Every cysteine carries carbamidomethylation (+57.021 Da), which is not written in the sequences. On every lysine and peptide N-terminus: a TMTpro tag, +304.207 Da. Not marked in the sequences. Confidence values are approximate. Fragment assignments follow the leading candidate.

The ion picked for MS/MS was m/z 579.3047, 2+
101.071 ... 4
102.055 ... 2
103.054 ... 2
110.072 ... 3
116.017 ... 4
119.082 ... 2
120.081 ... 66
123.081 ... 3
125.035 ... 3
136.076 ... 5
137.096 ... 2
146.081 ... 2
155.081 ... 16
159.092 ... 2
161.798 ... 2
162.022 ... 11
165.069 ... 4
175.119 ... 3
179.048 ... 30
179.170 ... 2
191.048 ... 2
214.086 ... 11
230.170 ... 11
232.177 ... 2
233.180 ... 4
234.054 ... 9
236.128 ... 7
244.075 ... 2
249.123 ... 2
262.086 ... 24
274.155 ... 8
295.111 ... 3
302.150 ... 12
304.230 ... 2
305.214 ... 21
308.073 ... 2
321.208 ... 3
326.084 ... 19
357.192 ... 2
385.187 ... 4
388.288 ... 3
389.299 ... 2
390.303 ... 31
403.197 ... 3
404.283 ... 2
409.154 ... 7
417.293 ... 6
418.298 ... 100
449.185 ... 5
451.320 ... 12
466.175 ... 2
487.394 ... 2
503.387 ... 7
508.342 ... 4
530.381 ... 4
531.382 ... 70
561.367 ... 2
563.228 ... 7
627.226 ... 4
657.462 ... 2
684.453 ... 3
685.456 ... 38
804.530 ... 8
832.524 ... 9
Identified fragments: 179.048 (y1 +C), 326.084 (y2 +M[Oxidation]), 627.226 (y5 +PGF), 418.298 (b1 +I), 531.382 (b2 +I), 685.456 (b4 +PG), 832.524 (b5 +F), 262.086 (y2-CH4SO), 308.073 (y2-H2O), 409.154 (y3-CH4SO), 466.175 (y4-CH4SO), 563.228 (y5-CH4SO), 390.303 (a1), 503.387 (a2), 657.462 (a4), 804.530 (a5), 155.081 (int(PG)), 295.111 (int(FM[Oxidation])), 302.150 (int(PGF)), 449.185 (int(PGFM[Oxidation])), 120.081 (imm F), 305.214 (intact tag)
Possible identities:
1) IIPGFM[Oxidation]C (confidence 98%)
Mods: oxidation on M6 | Molecular formula: C46[13C]7H85N9[15N]2O13S2 | Monoisotopic mass: 1156.5945 Da | Error: +0.3 ppm | Intensity explained: 75% | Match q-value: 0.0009

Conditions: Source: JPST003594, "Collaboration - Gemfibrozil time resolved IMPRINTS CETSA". Sample: Homo sapiens. Experimental condition: strain: PC3; fraction: 18. Proteolysis was carried out with trypsin. Instrument: Q Exactive, HCD.